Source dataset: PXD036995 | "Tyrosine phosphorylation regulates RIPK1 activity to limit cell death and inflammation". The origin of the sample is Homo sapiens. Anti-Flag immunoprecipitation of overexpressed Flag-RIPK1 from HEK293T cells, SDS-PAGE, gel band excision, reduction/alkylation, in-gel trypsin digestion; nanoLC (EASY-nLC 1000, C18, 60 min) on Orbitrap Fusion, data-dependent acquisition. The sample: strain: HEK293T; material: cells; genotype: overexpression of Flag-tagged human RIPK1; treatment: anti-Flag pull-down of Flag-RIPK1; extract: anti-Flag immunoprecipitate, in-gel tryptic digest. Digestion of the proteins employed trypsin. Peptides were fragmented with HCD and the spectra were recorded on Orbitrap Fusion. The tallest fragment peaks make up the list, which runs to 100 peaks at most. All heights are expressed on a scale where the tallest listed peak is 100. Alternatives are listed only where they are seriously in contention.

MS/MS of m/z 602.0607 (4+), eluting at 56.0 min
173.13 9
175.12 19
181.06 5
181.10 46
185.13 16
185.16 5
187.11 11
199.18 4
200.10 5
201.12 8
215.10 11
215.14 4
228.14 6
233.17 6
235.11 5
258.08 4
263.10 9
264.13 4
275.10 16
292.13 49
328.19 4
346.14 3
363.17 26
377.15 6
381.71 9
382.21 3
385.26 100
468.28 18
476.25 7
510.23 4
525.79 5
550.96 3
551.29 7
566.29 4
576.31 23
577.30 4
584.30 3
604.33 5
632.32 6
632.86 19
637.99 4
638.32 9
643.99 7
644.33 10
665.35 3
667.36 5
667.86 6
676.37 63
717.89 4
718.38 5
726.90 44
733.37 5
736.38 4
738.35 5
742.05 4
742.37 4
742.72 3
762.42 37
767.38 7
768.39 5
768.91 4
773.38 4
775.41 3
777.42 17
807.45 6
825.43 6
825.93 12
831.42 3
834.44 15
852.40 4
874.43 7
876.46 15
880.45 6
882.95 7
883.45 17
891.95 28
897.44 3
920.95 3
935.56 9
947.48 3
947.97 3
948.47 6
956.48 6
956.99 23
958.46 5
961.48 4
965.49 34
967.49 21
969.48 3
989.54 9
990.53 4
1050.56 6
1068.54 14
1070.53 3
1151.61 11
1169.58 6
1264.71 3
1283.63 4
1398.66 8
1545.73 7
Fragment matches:
175.12	y_1
385.26	y_3
807.45	y_6
935.56	y_7
468.28	y_7++
1050.56	y_8
525.79	y_8++
1151.61	y_9
576.31	y_9++
1264.71	y_10
632.86	y_10++
676.37	y_11++
726.90	y_12++
777.42	y_13++
834.44	y_14++
891.95	y_15++
965.49	y_16++
643.99	y_16+++
292.13	b_2
363.17	b_3
476.25	b_4
738.35	b_6
852.40	b_7
667.36	y_11-H2O++
667.86	y_11-NH3++
717.89	y_12-H2O++
718.38	y_12-NH3++
768.91	y_13-NH3++
825.43	y_14-H2O++
825.93	y_14-NH3++
882.95	y_15-H2O++
883.45	y_15-NH3++
956.48	y_16-H2O++
956.99	y_16-NH3++
275.10	b_2-NH3
346.14	b_3-NH3
264.13	a_2
173.13	int(SL-CO)
185.13	int(AI)
200.10	int(QA)
201.12	int(SL)
215.14	int(LT)
235.11	int(FD-CO)
263.10	int(FD)
377.15	int(FDN)
551.29	int(DKH[Carbamidomethyl]L)
644.33	y_16+++ M+1
Possible peptides:
* YQAIFDNTTSLTDKH[Carbamidomethyl]LDPIR - 65%
* YQAIFDNTTSLTDKHLD[Carbamidomethyl]PIR - 5%
Localization is not certain.
Observed mass: 2404.214 Da